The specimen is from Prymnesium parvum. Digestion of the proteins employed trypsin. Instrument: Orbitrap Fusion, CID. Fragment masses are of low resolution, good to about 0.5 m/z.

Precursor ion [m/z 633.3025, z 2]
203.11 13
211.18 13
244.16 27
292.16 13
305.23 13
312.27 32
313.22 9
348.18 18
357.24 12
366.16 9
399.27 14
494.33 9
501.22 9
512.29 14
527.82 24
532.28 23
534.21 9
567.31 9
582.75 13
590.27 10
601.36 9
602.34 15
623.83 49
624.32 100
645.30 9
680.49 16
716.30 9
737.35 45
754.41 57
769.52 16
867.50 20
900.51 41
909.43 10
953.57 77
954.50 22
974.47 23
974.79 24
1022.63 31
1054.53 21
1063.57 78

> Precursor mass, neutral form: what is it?
1264.590 Da, from (m/z − 1.00728) × 2.

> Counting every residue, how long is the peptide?
11 residues.

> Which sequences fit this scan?
* TTYYFDAVGTK [confident]

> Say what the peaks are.
b2+ 203.11; y3+ 305.23; b3-H2O+ 348.18; b3+ 366.16; a4+ 501.22; y9++ 532.28; y10++ 582.75; y6+ 590.27; precursor-H2O++ 624.32; y7+ 737.35; y8+ 900.51; y9+ 1063.57